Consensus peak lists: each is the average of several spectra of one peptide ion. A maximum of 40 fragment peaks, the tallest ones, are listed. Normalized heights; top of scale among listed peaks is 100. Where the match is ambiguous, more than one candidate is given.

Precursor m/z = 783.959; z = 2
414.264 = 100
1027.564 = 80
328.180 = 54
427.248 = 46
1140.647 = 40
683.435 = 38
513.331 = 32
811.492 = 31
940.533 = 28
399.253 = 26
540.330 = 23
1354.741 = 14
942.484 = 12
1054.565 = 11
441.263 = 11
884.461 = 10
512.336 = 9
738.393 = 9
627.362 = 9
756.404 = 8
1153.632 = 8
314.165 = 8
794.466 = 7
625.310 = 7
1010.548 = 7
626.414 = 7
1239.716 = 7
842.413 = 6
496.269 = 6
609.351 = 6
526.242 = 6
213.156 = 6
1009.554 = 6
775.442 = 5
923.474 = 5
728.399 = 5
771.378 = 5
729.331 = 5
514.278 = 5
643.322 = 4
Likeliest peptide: IVDVLSEQGIVPGIK
Confidence: 99%
Elemental formula: C71H123N17O22
Monoisotopic mass: 1565.9029 Da
Explained intensity: 91%
Cleavages seen: 10 of 14
Stretches of unproven order: I1-V2, P12-K15
Interpreted peaks:
414.264 y4
513.331 y5
626.414 y6
683.435 y7
811.492 y8
940.533 y9
1027.564 y10
1140.647 y11
1239.716 y12
1354.741 y13
213.156 b2
328.180 b3
427.248 b4
540.330 b5
627.362 b6
756.404 b7
884.461 b8
1054.565 b10
1153.632 b11
794.466 y8-NH3
1009.554 y10-H2O
1010.548 y10-NH3
609.351 b6-H2O
738.393 b7-H2O
923.474 b9-H2O
399.253 a4
512.336 a5
728.399 a7
775.442 precursor-NH3 2+
314.165 int(VDV)

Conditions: The sample analysed here came from Zea mays. Fragmentation used: CID.